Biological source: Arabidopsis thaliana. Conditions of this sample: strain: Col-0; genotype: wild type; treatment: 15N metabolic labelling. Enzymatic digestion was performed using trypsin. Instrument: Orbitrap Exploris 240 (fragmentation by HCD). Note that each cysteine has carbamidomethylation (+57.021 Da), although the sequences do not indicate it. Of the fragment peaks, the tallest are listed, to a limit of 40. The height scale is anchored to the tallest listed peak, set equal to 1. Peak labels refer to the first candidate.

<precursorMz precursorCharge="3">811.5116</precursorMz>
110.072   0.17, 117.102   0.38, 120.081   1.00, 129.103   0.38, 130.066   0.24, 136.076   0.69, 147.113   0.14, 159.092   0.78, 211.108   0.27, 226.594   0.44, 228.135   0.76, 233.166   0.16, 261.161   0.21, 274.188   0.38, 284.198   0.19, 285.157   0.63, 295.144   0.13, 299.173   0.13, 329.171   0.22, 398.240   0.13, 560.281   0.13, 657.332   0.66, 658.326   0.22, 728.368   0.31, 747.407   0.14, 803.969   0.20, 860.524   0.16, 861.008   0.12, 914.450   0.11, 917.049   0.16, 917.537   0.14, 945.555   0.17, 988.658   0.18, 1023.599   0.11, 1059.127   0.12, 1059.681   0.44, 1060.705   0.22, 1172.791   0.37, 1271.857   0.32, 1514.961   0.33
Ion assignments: 147.11 is y1, 988.66 is y8, 1059.68 is y9, 1172.79 is y10, 1271.86 is y11, 1514.96 is y14, 228.14 is b2, 285.16 is b3, 398.24 is b4, 129.10 is y1-H2O, 211.11 is b2-NH3, 284.20 is GLL internal, 299.17 is QGL internal, 120.08 is immonium F
Peptide candidates:
* VQGLLFFLGSVVLAQIFLVLKK, 0.90
Molecular formula: C121H198N26O26
Calculated mass: 2431.4971 Da
Precursor mass error: +6.5 ppm
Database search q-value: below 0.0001